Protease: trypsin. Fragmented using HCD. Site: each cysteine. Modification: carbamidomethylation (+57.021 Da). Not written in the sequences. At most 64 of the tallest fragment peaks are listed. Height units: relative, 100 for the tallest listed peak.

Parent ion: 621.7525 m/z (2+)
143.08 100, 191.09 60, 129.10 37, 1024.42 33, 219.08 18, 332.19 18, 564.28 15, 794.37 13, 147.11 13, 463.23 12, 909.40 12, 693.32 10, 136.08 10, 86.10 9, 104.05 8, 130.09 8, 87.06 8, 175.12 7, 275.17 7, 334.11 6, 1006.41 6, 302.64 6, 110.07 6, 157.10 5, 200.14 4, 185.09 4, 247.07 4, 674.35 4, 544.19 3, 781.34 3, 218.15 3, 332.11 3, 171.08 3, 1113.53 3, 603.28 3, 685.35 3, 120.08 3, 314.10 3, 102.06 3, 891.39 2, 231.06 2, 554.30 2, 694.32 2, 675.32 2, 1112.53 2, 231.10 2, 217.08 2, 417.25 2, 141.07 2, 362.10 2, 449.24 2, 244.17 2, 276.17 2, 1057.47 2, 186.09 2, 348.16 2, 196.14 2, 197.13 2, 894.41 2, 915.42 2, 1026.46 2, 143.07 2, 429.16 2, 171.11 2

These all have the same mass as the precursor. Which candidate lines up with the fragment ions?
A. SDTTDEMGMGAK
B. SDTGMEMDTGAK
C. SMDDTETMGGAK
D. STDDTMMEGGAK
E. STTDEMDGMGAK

Option C. Matched b and y ion counts: 4 for A, 3 for B, 12 for C, 4 for D and 4 for E.

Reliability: secure
Annotated peaks: 102.06 E immonium, 104.05 M immonium, 129.10 y1-H2O, 130.09 y1-NH3, 147.11 y1, 186.09 GGA internal, 191.09 a2, 200.14 y2-H2O, 217.08 DT internal, 218.15 y2, 219.08 b2, 231.06 DD internal, 231.10 TE internal, 247.07 MD internal, 275.17 y3, 314.10 DDT-H2O internal, 332.11 DDT internal, 332.19 y4, 334.11 b3, 362.10 MDD internal, 463.23 y5, 564.28 y6, 693.32 y7, 794.37 y8, 891.39 y9-H2O, 909.40 y9, 1006.41 y10-H2O, 1024.42 y10